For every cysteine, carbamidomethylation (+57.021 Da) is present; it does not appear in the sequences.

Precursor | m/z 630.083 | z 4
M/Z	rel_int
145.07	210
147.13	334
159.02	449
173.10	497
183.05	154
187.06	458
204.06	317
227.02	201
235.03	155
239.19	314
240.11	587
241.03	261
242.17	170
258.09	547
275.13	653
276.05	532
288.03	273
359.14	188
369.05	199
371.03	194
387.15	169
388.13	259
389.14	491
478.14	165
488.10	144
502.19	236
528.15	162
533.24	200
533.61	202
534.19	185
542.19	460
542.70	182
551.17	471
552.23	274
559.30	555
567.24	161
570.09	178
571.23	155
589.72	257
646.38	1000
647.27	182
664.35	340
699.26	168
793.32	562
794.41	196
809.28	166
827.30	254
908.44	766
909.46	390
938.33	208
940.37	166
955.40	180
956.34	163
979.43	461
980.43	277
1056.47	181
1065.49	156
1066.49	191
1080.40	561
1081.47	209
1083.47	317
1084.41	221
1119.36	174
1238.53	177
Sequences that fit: {"QKPELTEEQLAAVTADFSGLLEK": "99%"}
Calculated mass: 2516.3010 Da; Intensity explained: 53%; Backbone bonds with an ion: 12 of 22; Neutral mass: 2516.303 Da
Fragment assignments: 147.13 is y1; 276.05 is y2; 389.14 is y3; 502.19 is y4; 559.30 is y5; 646.38 is y6; 793.32 is y7; 908.44 is y8; 979.43 is y9; 1080.40 is y10; 955.40 is b8; 478.14 is b8++; 1083.47 is b9; 542.19 is b9++; 258.09 is y2-H2O; 240.11 is b2-NH3; 809.28 is b7-NH3; 938.33 is b8-NH3; 1066.49 is b9-NH3; 1056.47 is b20-NH3++ or b20-H2O++; 1065.49 is b9-H2O or b20++; 647.27 is y6 isotope; 794.41 is y7 isotope; 909.46 is y8 isotope; 980.43 is y9 isotope; 1081.47 is y10 isotope; 1084.41 is b9 isotope

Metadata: For digestion, trypsin was used. The spectra were recorded with HCD fragmentation. Fragment masses are of low resolution, good to about 0.5 m/z.